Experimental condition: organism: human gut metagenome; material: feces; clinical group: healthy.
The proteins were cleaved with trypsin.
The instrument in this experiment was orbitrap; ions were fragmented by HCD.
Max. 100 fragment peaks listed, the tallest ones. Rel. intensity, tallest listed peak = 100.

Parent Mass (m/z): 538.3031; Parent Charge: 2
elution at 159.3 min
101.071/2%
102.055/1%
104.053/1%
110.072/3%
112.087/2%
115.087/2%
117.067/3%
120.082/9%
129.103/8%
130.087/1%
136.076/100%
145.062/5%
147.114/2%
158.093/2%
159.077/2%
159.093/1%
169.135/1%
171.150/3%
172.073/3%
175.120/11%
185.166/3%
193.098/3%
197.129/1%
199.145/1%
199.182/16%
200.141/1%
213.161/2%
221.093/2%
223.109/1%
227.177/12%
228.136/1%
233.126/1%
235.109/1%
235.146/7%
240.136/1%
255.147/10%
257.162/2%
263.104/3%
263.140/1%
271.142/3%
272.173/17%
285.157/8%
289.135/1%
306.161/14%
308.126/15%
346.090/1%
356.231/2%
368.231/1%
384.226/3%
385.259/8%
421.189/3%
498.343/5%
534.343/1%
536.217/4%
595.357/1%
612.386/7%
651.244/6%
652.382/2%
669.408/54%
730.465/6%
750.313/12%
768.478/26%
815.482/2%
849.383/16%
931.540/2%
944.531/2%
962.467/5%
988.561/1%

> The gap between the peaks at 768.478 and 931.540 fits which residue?
Taking the difference yields 163.062, in agreement with tyrosine (Y), residue mass 163.063.

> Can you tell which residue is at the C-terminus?
It is arginine (R).

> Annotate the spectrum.
175.12 y1 +R
272.17 y2 +P
385.26 y3 +I
498.34 y4 +I
612.39 y5 +N
669.41 y6 +G
768.48 y7 +V
931.54 y8 +Y
988.56 y9 +G
145.06 b2 +SG
308.13 b3 +Y
158.09 y1-17
255.15 y2-17
368.23 y3-17
595.36 y5-17
652.38 y6-17
117.07 a2
172.07 GN internal
193.10 GY-28 internal
200.14 NI-28 internal
221.09 GY internal
228.14 NI internal
235.15 YV-28 internal
263.14 YV internal
271.14 VGN internal
285.16 GNI internal
384.23 VGNI internal
112.09 imm R-17
136.08 imm Y

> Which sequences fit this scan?
SGYVGNIIPR
Confidence in the match: high, 90%
Apparently also in the isolation window: ILVVDDDMR [z=2] - b2 227.18, y2 306.16, y3 421.19, y4 536.22, y5 651.24, y6 750.31, y7 849.38, y8 962.47